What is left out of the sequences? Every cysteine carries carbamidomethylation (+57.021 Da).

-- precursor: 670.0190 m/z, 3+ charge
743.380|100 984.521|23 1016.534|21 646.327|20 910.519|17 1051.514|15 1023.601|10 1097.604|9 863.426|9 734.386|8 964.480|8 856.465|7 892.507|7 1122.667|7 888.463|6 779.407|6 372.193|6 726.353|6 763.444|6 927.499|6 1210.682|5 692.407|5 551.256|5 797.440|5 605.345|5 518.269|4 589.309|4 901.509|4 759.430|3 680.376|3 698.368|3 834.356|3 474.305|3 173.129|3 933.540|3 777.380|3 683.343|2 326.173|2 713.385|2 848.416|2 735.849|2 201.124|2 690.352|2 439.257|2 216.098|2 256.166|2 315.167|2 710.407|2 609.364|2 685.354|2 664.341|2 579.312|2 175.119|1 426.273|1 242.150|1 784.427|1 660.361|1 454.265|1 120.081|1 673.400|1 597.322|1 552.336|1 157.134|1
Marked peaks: 175.12 y1 | 474.31 y4 | 605.35 y5 | 734.39 y6 | 863.43 y7 | 964.48 y8 | 1051.51 y9 | 256.17 b3 | 426.27 b5 | 726.35 y13-H2O^2 | 157.13 a2 | 664.34 p-NH3^3 | 120.08 F immonium
Candidate peptides:
- ALAVALPSSFSTEEMSLVR (prob. 0.99)
Modifications: none; Calculated monoisotopic mass: 2007.0347 Da; Precursor mass error: +0.2 ppm; Bonds covered: 9 of 18; Taxon: Toxoplasma gondii; Residues the ladder does not order: A1-A3, V4-A5, L6-F10, S16-V18

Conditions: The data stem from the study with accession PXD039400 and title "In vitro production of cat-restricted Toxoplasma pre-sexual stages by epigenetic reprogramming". The study covers Homo sapiens and Toxoplasma gondii RH. Sample conditions: strain: RH AP2XII-1 mAID / AP2XI-2 mAID; material: infected human foreskin fibroblast cells; genotype: AP2XII-1 and AP2XI-2 conditional double knockdown (auxin-inducible degron); treatment: indole-3-acetic acid (AP2 depletion); time: 48 h; medium: DMEM with 10% fetal bovine serum. Digestion of the proteins employed trypsin. Spectra were acquired on Q Exactive HF.